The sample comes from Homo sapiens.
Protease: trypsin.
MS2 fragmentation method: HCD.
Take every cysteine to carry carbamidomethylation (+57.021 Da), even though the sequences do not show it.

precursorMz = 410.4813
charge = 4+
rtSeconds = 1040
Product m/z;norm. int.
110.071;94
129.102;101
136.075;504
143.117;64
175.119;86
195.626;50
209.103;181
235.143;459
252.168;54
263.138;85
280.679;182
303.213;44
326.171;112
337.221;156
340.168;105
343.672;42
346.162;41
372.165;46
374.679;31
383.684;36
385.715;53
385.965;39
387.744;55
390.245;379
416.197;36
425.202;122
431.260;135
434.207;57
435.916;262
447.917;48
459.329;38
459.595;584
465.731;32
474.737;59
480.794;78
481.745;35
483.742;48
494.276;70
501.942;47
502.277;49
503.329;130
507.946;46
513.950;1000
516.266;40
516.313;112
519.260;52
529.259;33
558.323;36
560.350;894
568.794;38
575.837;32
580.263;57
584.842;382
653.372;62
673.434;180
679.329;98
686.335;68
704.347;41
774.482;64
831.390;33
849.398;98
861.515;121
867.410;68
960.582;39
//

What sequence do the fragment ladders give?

From precursor m/z 410.4813 and charge 4+, the neutral mass comes to 1637.896 Da.

y ions, from the C-terminus, starting at water plus a proton (19.018):
y1 175.119: +156.101 = R
y2 303.213: +128.094 = K
y3 390.245: +87.032 = S
y4 503.329: +113.084 = L/I
y5 560.350: +57.021 = G
y6 673.434: +113.084 = L/I
y7 774.482: +101.048 = T
y8 861.515: +87.033 = S
y9 960.582: +99.067 = V
Step from the last y ion to MH+: 678.32 = a stretch that the mass alone does not identify

b series (read from the N-terminus; start 1.007, a proton):
b2 263.138: +262.131 = maybe V + Y; order not shown
b? 679.329: +416.191 = a stretch that the mass alone does not identify

What the steps support is <262.131><416.191>VSTLGLSKR; they leave the rest open. Leu and Ile weigh the same, so both are written L.

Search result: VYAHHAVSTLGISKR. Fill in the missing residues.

VY accounts for the 262.131 gap (calc. 262.132).
AHHA accounts for the 416.191 gap (calc. 416.192).
Calculated mass 1637.900 Da; observed 1637.896 Da.

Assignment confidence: firm
Annotation:
mz,ion
110.071,immonium H
136.075,immonium Y
175.119,y_1
195.626,y_3++
209.103,int. AH
235.143,a_2
252.168,y_4++
263.138,b_2
280.679,y_5++
303.213,y_2
337.221,y_6++
340.168,b_6++
346.162,int. AHH
372.165,int. YAH
385.715,y_14++++
385.965,y_14++++ 13C
387.744,y_7++
390.245,y_3
431.260,y_8++
435.916,y_12+++
459.595,y_13+++
474.737,b_9-H2O++
480.794,y_9++
483.742,b_9++
503.329,y_4
513.950,y_14+++
516.313,y_10++
560.350,y_5
568.794,b_11++
575.837,y_11-H2O++
584.842,y_11++
653.372,y_12++
673.434,y_6
679.329,b_6
774.482,y_7
861.515,y_8
960.582,y_9